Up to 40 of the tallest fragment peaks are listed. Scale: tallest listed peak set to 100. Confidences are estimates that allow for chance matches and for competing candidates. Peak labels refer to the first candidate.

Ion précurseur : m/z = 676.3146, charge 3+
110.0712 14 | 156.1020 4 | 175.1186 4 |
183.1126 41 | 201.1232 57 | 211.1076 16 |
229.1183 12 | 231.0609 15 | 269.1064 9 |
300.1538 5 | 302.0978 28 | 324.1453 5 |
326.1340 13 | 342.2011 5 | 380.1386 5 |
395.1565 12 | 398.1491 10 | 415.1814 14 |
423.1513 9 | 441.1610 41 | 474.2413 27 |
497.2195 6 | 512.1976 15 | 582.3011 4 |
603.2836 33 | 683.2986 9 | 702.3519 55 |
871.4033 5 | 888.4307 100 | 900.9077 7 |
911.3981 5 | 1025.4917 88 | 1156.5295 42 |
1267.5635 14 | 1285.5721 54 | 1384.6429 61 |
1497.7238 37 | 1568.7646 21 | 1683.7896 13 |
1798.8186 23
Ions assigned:
m/z 110.0712: immonium H
m/z 175.1186: y(1)+
m/z 201.1232: a(2)+
m/z 211.1076: b(2)-H2O+
m/z 229.1183: b(2)+
m/z 231.0609: internal DD
m/z 269.1064: internal MH
m/z 300.1538: internal DAL
m/z 302.0978: internal DDA
m/z 324.1453: internal HW
m/z 326.1340: b(3)-H2O+
m/z 342.2011: internal LVE
m/z 380.1386: internal EMH-H2O
m/z 398.1491: internal EMH
m/z 415.1814: internal DDAL
m/z 441.1610: b(4)-H2O+
m/z 474.2413: y(4)+
m/z 497.2195: internal VEMH
m/z 512.1976: b(5)-H2O+
m/z 603.2836: y(5)+
m/z 702.3519: y(6)+
m/z 871.4033: b(8)+
m/z 888.4307: y(7)+
m/z 1025.4917: y(8)+
m/z 1156.5295: y(9)+
m/z 1267.5635: y(10)-H2O+
m/z 1285.5721: y(10)+
m/z 1384.6429: y(11)+
m/z 1497.7238: y(12)+
m/z 1568.7646: y(13)+
m/z 1683.7896: y(14)+
m/z 1798.8186: y(15)+
Ranking:
1. EVDDALVEMHWVEGQNR - 99%
Formula: C86H131N25O30S
Precursor error: +0.3 ppm
Cleavages seen: 13 of 16
Precursor neutral mass: 2025.922 Da
Residues whose order the peaks leave open: E1-V2, G14-N16

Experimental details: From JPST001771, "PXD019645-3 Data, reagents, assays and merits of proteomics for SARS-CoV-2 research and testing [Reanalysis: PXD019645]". Recorded for this sample: material: cells. Enzymatic digestion was performed using trypsin. The mass spectrometer was Orbitrap Fusion Lumos.